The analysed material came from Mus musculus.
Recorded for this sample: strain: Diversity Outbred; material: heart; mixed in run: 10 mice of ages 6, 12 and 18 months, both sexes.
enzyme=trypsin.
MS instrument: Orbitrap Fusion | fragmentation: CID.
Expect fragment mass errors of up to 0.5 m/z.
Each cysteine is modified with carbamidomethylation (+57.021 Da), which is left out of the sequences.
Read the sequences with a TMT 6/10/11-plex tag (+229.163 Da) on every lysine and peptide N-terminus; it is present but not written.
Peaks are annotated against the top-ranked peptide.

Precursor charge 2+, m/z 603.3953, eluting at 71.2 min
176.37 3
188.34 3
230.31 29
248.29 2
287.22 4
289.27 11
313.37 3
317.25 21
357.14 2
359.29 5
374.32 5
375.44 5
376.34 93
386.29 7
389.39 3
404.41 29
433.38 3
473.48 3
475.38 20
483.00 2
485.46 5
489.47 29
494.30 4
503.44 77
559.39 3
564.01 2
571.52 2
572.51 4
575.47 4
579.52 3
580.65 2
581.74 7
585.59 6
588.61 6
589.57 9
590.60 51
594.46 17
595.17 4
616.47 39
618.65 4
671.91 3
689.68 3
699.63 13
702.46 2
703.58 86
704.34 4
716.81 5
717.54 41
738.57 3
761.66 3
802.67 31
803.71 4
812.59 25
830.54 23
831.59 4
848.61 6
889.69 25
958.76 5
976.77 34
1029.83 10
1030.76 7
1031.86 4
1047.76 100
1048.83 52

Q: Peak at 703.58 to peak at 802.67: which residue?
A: That is a gap of 99.09, so it matches valine (V) (residue mass 99.07).

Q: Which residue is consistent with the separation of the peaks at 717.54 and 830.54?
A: The residue mass of leucine or isoleucine (L/I) is 113.08, which matches the gap of 113.00.

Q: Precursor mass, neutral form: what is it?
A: 1204.776 Da, i.e. (m/z − 1.00728) × 2.

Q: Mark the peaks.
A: 489.47 [y2], 590.60 [y3], 703.58 [y4], 802.67 [y5], 889.69 [y6], 317.25 [b1], 404.41 [b2], 503.44 [b3], 616.47 [b4], 717.54 [b5], 830.54 [b6], 572.51 [y3-H2O], 386.29 [b2-H2O], 485.46 [b3-H2O], 699.63 [b5-H2O], 812.59 [b6-H2O], 289.27 [a1], 475.38 [a3], 376.34 [y1 or a2], 594.46 [precursor-H2O++], 803.71 [y5 isotope], 831.59 [b6 isotope]

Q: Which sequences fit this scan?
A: SSVLTIK [99%]

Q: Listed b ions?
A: b1, b2, b3, b4, b5 and b6.

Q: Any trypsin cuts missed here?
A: No, none.

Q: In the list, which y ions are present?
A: y2, y3, y4, y5 and y6.